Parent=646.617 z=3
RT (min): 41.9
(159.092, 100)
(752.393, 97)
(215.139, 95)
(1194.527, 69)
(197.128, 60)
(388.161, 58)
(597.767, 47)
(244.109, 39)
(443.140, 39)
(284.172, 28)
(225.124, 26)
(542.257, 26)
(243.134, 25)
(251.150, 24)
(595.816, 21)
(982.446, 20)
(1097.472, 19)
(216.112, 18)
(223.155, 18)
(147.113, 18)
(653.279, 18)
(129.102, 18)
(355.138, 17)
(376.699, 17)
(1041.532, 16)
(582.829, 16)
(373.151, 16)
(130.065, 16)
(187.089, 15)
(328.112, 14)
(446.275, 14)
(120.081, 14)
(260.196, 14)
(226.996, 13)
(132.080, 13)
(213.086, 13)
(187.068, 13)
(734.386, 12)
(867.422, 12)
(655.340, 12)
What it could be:
* ELEGWEPDDDPIEEHK 99%
Modifications: none | Calculated monoisotopic mass: 1936.8327 Da | Backbone bonds with an ion: 10 of 15 | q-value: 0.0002 | Organism: Homo sapiens | Precursor neutral mass: 1936.829 Da | Residues whose order the peaks leave open: E1-L2, E3-E6
Peak annotations: 129.10 = y1-H2O+, 147.11 = y1+, 159.09 = W immonium, 213.09 = int(PD), 215.14 = a2+, 216.11 = int(GW-CO), 225.12 = b2-H2O+, 243.13 = b2+, 244.11 = int(GW), 284.17 = y2+, 328.11 = int(PDD), 355.14 = int(EGW-H2O), 373.15 = int(EGW), 376.70 = y6++, 443.14 = int(PDDD), 542.26 = y4+, 597.77 = y10++, 653.28 = y11-H2O++, 655.34 = y5+, 734.39 = y6-H2O+, 752.39 = y6+, 867.42 = y7+, 982.45 = y8+, 1097.47 = y9+, 1194.53 = y10+

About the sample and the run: Source species: Homo sapiens. Digestion: trypsin. Spectra were recorded on Orbitrap Exploris 480 using HCD fragmentation.